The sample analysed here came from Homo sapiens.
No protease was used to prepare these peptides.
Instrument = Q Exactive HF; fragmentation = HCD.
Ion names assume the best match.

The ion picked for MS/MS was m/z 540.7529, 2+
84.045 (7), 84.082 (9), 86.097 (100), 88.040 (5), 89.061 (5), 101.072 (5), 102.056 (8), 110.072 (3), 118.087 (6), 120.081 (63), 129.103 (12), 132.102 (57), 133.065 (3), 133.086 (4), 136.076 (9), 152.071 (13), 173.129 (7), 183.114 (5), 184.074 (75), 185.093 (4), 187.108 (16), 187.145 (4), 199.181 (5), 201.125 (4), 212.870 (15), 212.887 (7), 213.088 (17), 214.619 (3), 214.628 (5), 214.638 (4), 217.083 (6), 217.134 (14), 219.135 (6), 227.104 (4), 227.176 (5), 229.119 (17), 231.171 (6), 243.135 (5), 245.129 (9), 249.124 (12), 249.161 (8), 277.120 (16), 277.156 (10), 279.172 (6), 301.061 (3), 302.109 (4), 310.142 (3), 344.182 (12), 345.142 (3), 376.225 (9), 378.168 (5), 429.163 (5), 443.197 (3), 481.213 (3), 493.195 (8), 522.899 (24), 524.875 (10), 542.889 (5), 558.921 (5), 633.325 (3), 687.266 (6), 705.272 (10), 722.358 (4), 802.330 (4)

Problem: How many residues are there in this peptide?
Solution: It has 9 residues.

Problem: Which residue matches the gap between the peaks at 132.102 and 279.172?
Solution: Subtraction gives 147.070, which matches the residue mass of phenylalanine (F) (147.068).

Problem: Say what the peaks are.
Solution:
* 86.097 = imm L/I
* 120.081 = imm F
* 132.102 = y1
* 213.088 = DP internal
* 277.120 = b2
* 217.134 = PF-28 internal
* 249.124 = a2
* 705.272 = b6
* 376.225 = y3
* 245.129 = PF internal
* 493.195 = b4
* 102.056 = imm E
* 84.045 = imm E-18
* 279.172 = y2
* 217.083 = TD internal
* 687.266 = b6-18
* 88.040 = imm D
* 429.163 = TDPD internal
* 378.168 = b3
* 802.330 = b7
* 185.093 = DP-28 internal
* 310.142 = PDP internal

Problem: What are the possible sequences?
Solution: FETDPDPFL (almost certain)

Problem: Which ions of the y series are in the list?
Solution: y1, y2 and y3.

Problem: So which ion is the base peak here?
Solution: For m/z 86.097, the assignment is imm L/I: the immonium ion of leucine or isoleucine.